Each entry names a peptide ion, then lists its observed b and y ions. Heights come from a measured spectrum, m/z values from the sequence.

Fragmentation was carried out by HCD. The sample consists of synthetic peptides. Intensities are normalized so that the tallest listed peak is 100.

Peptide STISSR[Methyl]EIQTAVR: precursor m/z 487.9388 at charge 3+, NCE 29
[175.119,4] "y1"
[189.087,13] "b2"
[345.224,2] "y3"
[446.272,8] "y4"
[537.307,15] "y9^2"
[574.331,8] "y5"
[580.823,99] "y10^2"
[637.365,100] "y11^2"
[687.889,6] "y12^2"
[775.394,3] "b7"

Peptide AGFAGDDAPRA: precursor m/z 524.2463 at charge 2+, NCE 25
[129.066,3] "b2"
[246.156,1] "y2"
[276.134,68] "b3"
[343.209,17] "y3"
[347.171,29] "b4"
[386.683,8] "y8^2"
[404.193,6] "b5"
[414.246,15] "y4"
[460.217,41] "y9^2"
[479.723,3] "b10^2"
[488.728,9] "y10^2"
[519.220,5] "b6"
[529.273,19] "y5"
[634.247,3] "b7"
[644.300,17] "y6"
[701.321,100] "y7"
[705.284,2] "b8"
[772.358,56] "y8"
[919.427,3] "y9"
[976.448,2] "y10"

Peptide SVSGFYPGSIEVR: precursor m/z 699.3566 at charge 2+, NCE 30
[175.119,5] "y1"
[187.108,23] "b2"
[274.140,5] "b3"
[274.187,9] "y2"
[331.161,4] "b4"
[379.214,16] "y7^2"
[403.230,3] "y3"
[460.745,9] "y8^2"
[478.230,5] "b5"
[516.314,2] "y4"
[603.346,2] "y5"
[641.293,1] "b6"
[660.367,7] "y6"
[757.420,100] "y7"
[920.484,25] "y8"
[1067.552,5] "y9"
[1124.573,7] "y10"
[1211.605,17] "y11"

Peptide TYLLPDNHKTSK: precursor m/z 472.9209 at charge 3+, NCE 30
[147.113,3] "y1"
[234.145,3] "y2"
[265.118,22] "b2"
[335.193,3] "y3"
[357.698,4] "y6^2"
[378.202,5] "b3"
[415.212,3] "y7^2"
[463.287,3] "y4"
[463.738,100] "y8^2"
[520.280,21] "y9^2"
[576.822,9] "y10^2"
[600.346,2] "y5"
[658.354,1] "y11^2"
[714.389,5] "y6"
[829.416,5] "y7"
[926.469,33] "y8"

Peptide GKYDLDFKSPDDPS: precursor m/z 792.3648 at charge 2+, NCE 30
[186.124,41] "b2"
[203.103,100] "y2"
[318.130,14] "y3"
[349.187,16] "b3"
[464.214,17] "b4"
[530.209,25] "y5"
[576.290,1] "b10^2"
[577.298,13] "b5"
[617.241,17] "y6"
[633.804,7] "b11^2"
[691.317,26] "b12^2"
[692.325,14] "b6"
[739.844,4] "b13^2"
[745.336,9] "y7"
[763.854,2] "y13^2"
[839.393,10] "b7"
[892.405,13] "y8"
[967.488,11] "b8"
[1007.432,13] "y9"
[1054.520,11] "b9"
[1120.516,7] "y10"
[1235.543,8] "y11"
[1266.600,5] "b11"
[1381.627,27] "b12"
[1398.606,10] "y12"

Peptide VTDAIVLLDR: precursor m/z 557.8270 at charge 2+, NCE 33
[175.119,30] "y1"
[201.123,35] "b2"
[290.146,9] "y2"
[316.150,29] "b3"
[387.187,32] "b4"
[403.230,18] "y3"
[500.271,11] "b5"
[516.314,43] "y4"
[599.340,2] "b6"
[615.382,100] "y5"
[728.466,43] "y6"
[799.504,28] "y7"
[914.531,70] "y8"
[1015.578,23] "y9"

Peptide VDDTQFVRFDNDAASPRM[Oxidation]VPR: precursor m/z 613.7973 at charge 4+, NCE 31
[175.119,2] "y1"
[215.103,24] "b2"
[272.172,1] "y2"
[330.130,9] "b3"
[431.177,4] "b4"
[465.253,1] "y8^2"
[500.771,32] "y9^2"
[549.939,9] "y14^3"
[558.285,1] "y10^2"
[582.962,10] "y15^3"
[615.306,7] "y11^2"
[631.984,23] "y16^3"
[672.820,1] "y12^2"
[674.671,21] "y17^3"
[708.353,34] "y18^3"
[746.696,76] "y19^3"
[785.038,100] "y20^3"